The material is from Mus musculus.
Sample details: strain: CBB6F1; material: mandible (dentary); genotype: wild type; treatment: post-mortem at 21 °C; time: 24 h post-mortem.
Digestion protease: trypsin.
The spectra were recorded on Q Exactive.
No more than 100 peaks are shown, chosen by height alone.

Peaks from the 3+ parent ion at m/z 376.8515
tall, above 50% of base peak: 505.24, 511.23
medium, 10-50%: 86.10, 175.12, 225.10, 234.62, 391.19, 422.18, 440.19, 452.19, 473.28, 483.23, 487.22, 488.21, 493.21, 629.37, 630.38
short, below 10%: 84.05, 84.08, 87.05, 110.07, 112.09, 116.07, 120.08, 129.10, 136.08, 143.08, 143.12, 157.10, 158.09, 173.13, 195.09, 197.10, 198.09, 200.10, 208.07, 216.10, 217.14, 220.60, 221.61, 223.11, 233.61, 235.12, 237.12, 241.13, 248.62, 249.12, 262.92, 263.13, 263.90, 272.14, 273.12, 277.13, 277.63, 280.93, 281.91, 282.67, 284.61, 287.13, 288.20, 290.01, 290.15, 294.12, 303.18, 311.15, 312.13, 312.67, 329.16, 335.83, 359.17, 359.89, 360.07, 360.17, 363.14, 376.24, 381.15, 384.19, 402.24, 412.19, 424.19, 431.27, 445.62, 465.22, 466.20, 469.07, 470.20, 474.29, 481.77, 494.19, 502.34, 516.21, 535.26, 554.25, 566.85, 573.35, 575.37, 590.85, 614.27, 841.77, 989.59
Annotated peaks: 175.12 -> y1+ +R, 290.15 -> y2+ +D, 391.19 -> y3+ +T, 505.24 -> y4+ +N, 225.10 -> b2+ +SH, 312.13 -> b3+ +S, 440.19 -> b4+ +Q, 220.60 -> b4++, 511.23 -> b5+ +A, 158.09 -> y1-NH3+, 272.14 -> y2-H2O+, 273.12 -> y2-NH3+, 487.22 -> y4-H2O+, 488.21 -> y4-NH3+, 294.12 -> b3-H2O+, 422.18 -> b4-H2O+, 493.21 -> b5-H2O+, 197.10 -> a2+, 483.23 -> a5+, 198.09 -> internal-SQ-H2O, 200.10 -> internal-QA, 216.10 -> internal-SQ, 287.13 -> internal-SQA, 424.19 -> internal-HSQA, 84.05 -> imm Q-NH3, 86.10 -> imm L/I, 110.07 -> imm H, 112.09 -> imm R-NH3
Match: SHSQAINTDR (confident)
PTMs: none | Molecular formula: C44H73N17O18 | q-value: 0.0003 | From protein: Amelogenin, X isoform (Amelx, P63277) | Observed mass: 1127.533 Da